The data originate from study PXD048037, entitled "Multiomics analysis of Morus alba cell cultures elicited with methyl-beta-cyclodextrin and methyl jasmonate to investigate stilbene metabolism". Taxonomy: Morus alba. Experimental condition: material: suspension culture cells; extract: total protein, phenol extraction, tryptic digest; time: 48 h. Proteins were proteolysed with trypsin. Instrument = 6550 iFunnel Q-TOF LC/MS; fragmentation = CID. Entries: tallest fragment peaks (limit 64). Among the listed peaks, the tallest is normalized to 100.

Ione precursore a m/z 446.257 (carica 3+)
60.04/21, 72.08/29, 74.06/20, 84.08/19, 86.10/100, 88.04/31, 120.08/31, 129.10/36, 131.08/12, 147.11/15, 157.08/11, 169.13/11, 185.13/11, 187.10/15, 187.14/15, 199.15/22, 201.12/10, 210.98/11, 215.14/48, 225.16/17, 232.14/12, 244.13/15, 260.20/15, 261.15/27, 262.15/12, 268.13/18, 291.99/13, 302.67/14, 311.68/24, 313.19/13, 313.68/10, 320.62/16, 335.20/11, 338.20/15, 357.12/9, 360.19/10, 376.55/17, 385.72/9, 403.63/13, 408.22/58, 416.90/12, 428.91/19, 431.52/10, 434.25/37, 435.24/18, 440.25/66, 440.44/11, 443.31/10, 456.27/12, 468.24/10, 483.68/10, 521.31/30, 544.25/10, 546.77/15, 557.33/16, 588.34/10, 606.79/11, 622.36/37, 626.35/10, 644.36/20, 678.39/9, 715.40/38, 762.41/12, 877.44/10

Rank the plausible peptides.
KITVDSATLFNK [90%]

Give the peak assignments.
147.11  y1 +K
74.06  y1^2+
261.15  y2 +N
131.08  y2^2+
408.22  y3 +F
521.31  y4 +L
622.36  y5 +T
311.68  y5^2+
557.33  b5
644.36  b6 +S
715.40  b7 +A
129.10  y1-H2O
244.13  y2-NH3
302.67  y5-H2O^2+
338.20  y6-H2O^2+
762.41  y7-H2O
877.44  y8-H2O
225.16  b2-NH3
626.35  b6-H2O
313.68  b6-H2O^2+
456.27  b9-H2O^2+
440.25  parent-H2O^3+
187.14  internal IT-CO
201.12  internal TV
215.14  internal IT
72.08  Imm-V
84.08  Imm-K-NH3
86.10  Imm-L/I
88.04  Imm-D
120.08  Imm-F

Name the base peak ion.
Peak at m/z 86.10, assigned Imm-L/I: the immonium ion of leucine or isoleucine.

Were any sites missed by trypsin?
1, after K1.

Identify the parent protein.
1-deoxy-D-xylulose-5-phosphate reductoisomerase (DXR, A0A1D8KVV4), residues 280 to 291; the same sequence is also encoded elsewhere (other genes: 2).

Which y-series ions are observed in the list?
y1, y2, y3, y4 and y5.